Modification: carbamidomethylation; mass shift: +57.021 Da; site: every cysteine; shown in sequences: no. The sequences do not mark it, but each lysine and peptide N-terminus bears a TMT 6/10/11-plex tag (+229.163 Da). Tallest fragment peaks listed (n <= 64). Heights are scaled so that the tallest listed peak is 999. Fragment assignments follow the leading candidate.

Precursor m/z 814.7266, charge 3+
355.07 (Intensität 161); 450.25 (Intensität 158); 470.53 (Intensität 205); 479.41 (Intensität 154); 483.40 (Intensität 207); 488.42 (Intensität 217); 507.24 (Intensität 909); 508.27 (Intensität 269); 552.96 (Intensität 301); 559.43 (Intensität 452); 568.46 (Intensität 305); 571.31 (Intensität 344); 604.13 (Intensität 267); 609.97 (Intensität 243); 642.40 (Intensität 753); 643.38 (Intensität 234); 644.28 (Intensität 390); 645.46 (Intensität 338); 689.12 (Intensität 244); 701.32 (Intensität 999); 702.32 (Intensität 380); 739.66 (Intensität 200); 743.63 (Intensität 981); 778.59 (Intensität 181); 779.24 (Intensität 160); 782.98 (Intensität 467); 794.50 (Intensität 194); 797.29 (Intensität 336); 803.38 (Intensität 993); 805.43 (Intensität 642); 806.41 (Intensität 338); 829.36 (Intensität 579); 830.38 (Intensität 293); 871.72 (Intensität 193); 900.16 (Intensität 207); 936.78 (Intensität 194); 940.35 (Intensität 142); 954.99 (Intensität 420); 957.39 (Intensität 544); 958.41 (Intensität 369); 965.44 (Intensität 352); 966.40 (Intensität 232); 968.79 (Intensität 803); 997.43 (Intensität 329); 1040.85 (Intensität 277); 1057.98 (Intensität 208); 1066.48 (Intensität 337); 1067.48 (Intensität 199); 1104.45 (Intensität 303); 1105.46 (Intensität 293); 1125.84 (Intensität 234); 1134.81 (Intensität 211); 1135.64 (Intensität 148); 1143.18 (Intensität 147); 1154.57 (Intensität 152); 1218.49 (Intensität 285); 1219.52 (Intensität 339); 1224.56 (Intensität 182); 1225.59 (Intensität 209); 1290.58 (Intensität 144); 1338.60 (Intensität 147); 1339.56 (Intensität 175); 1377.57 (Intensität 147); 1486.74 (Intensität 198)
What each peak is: 450.25 is y4, 479.41 is y9++, 483.40 is b6++, 507.24 is y5, 508.27 is y5 isotope, 552.96 is y10++, 571.31 is b3, 609.97 is y11++, 642.40 is b4, 643.38 is b4 isotope, 644.28 is y6, 689.12 is y13++, 701.32 is y7, 702.32 is y7 isotope, 739.66 is y14++, 743.63 is b11++, 805.43 is b5, 806.41 is b5 isotope, 829.36 is y8, 830.38 is y8 isotope, 871.72 is b13++, 900.16 is b14++, 936.78 is y17++, 940.35 is y9-NH3, 957.39 is y9, 958.41 is y9 isotope, 965.44 is b6, 966.40 is b6 isotope, 968.79 is b15++, 997.43 is b16++, 1040.85 is b17++, 1066.48 is b7, 1067.48 is b7 isotope, 1104.45 is y10, 1134.81 is b19++, 1218.49 is y11, 1224.56 is b9, 1338.60 is b10
Peptide call: VIEAYCTSANFQQGHGSSTR (prob. 0.99)
Modifications: only the fixed ones | Theoretical neutral mass: 2441.1597 Da | Precursor error: -0.7 ppm | Matched intensity: 66% | Bond coverage: 15 of 19 | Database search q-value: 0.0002 | Protein: Rho guanine nucleotide exchange factor 6 (ARHGEF6, Q15052) | Observed mass: 2441.158 Da | Residues whose order the peaks leave open: V1-E3, S8-A9, S18-T19

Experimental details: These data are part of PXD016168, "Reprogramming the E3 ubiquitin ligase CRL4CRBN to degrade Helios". Sample from Homo sapiens. Experimental condition: run type: fraction series; strain: Jurkat; material: cells; health: T-cell acute lymphoblastic leukemia cell line; time: 4 hours; tmt channels: vehicle (DMSO) x3, ALV1 1 µM, ALV2 1 µM; fraction: 5. Protein digestion was performed with trypsin. Spectra were recorded on Orbitrap Fusion Lumos using CID fragmentation. MS2 resolution: low (0.5 m/z tolerance).